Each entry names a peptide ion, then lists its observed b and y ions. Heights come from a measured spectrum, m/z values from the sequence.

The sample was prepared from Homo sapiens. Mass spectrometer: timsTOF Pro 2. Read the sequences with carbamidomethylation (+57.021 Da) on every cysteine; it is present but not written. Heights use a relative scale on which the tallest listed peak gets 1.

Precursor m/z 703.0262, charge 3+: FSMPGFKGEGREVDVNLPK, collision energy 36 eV
235.1077: 0.50 "b2"; 244.1656: 0.54 "y2"
357.2496: 0.44 "y3"; 463.2010: 0.40 "b4"
563.8144: 0.44 "y10++"; 570.3610: 0.22 "y5"
656.8464: 0.45 "y12++"; 667.2908: 0.45 "b6"
720.8939: 0.41 "y13++"; 794.4281: 0.56 "y14++"
822.9388: 1.00 "y15++"; 871.4652: 0.99 "y16++"
875.9145: 0.43 "b16++"; 932.4565: 0.14 "b17++"
936.9855: 0.71 "y17++"; 980.5015: 0.44 "y18++"
980.9829: 0.75 "b18++"; 981.4499: 0.31 "b9"
1126.6215: 0.38 "y10"

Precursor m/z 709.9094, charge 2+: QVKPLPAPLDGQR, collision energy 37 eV
228.1343: 0.34 "b2"; 360.1990: 0.50 "y3"
853.4526: 0.84 "y8"; 1059.6198: 0.28 "b10"
1063.5895: 1.00 "y10"

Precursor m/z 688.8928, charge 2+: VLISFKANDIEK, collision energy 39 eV
504.2664: 0.35 "y4"; 560.3442: 0.27 "b5"
618.3093: 0.18 "y5"; 689.3464: 1.00 "y6"
759.4763: 0.24 "b7"; 817.4414: 0.65 "y7"
873.5193: 0.06 "b8"; 964.5098: 0.47 "y8"
988.5462: 0.30 "b9"; 1051.5419: 0.47 "y9"
1164.6259: 0.60 "y10"

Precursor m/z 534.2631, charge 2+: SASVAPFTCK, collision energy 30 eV
307.1435: 0.50 "y2"; 345.1768: 0.83 "b4"
408.1911: 0.40 "y3"; 416.2140: 0.56 "b5"
555.2595: 0.48 "y4"; 652.3123: 1.00 "y5"
723.3494: 0.66 "y6"; 822.4178: 0.50 "y7"
909.4499: 0.42 "y8"; 921.4135: 0.25 "b9"

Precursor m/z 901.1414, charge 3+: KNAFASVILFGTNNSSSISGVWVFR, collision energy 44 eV
322.1874: 0.43 "y2"; 382.2161: 0.22 "y6++"
421.2558: 0.29 "y3"; 532.2878: 1.00 "b5"
607.3351: 0.16 "y4"; 706.4035: 0.07 "y5"
718.3882: 0.47 "b7"; 763.4250: 0.50 "y6"
782.9095: 0.47 "b15++"; 831.4723: 0.33 "b8"
850.4570: 0.59 "y7"; 879.4339: 0.77 "y16++"
926.4836: 0.39 "b18++"; 944.5564: 0.15 "b9"
963.5411: 0.41 "y8"; 1091.6248: 0.39 "b10"
1137.6051: 0.07 "y10"; 1249.6940: 0.32 "b12"
1452.7230: 0.16 "y13"; 1610.7921: 0.46 "y15"

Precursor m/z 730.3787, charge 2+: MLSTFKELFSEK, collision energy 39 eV
245.1318: 1.00 "b2"; 276.1554: 0.38 "y2"
332.1638: 0.44 "b3"; 363.1874: 0.44 "y3"
510.2558: 0.70 "y4"; 623.3399: 0.80 "y5"
708.3749: 0.67 "b6"; 752.3825: 0.17 "y6"
837.4175: 0.41 "b7"; 880.4775: 0.43 "y7"
950.5016: 0.57 "b8"; 1027.5459: 0.08 "y8"
1097.5699: 0.36 "b9"; 1128.5935: 0.52 "y9"
1184.6021: 0.24 "b10"; 1215.6256: 0.98 "y10"
1313.6447: 0.08 "b11"

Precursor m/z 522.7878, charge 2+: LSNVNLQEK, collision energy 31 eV
315.1663: 0.14 "b3"; 404.2140: 0.52 "y3"
414.2347: 0.05 "b4"; 517.2980: 0.44 "y4"
528.2776: 0.26 "b5"; 631.3409: 1.00 "y5"
730.4094: 0.65 "y6"; 844.4523: 0.27 "y7"
898.4629: 0.37 "b8"; 931.4843: 0.81 "y8"

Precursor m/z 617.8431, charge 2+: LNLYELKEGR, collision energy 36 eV
228.1343: 0.52 "b2"; 341.2183: 0.64 "b3"
361.1830: 0.28 "y3"; 489.2780: 0.43 "y4"
504.2816: 0.53 "b4"; 602.3621: 0.66 "y5"
633.3243: 0.29 "b5"; 731.4046: 0.96 "y6"
874.5033: 0.28 "b7"; 894.4680: 1.00 "y7"
1003.5459: 0.05 "b8"; 1007.5520: 0.46 "y8"
1121.5950: 0.21 "y9"